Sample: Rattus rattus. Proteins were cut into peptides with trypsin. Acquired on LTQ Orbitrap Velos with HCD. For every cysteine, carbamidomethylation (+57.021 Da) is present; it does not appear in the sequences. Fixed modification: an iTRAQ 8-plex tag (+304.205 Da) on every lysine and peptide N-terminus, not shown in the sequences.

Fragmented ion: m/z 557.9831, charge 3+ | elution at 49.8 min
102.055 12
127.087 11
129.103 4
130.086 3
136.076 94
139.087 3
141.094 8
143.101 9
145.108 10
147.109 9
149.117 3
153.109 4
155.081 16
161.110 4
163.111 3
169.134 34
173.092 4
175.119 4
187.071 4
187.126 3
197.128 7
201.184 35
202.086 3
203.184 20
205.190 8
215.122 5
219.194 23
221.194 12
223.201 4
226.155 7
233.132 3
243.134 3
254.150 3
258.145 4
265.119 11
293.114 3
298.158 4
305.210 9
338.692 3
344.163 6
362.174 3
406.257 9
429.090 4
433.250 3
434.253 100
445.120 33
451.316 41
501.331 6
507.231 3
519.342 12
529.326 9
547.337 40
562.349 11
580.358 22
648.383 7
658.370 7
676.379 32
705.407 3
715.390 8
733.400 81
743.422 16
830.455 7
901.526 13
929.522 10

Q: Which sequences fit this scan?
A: ELEGPVYEK (confidence 99%)

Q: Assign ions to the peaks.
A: {"E immonium": 102.055, "internal-GP-CO": 127.087, "Y immonium": 136.076, "internal-GP": 155.081, "internal-PV-CO": 169.134, "internal-EG": 187.071, "internal-PV": 197.128, "internal-LE": 243.134, "internal-GPV": 254.150, "internal-YE-CO": 265.119, "internal-YE": 293.114, "intact tag": 305.210, "a1": 406.257, "b1": 434.253, "y1": 451.316, "a2": 519.342, "b2-H2O": 529.326, "b2": 547.337, "y2-H2O": 562.349, "y2": 580.358, "a3": 648.383, "b3-H2O": 658.370, "b3": 676.379, "a4": 705.407, "b4-H2O": 715.390, "b4": 733.400, "y3": 743.422, "b5": 830.455, "a6": 901.526, "b6": 929.522}

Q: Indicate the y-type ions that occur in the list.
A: y1, y2 and y3.

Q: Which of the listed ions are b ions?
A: b1, b2, b3, b4, b5 and b6.

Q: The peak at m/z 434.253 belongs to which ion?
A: That's b1 at m/z 434.253, in other words the first residue (E), charge 1+.

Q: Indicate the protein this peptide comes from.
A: SLIT-ROBO Rho GTPase activating protein 3 (Srgap3, A0A8I6GHT9, Rattus norvegicus), residues 704 to 712.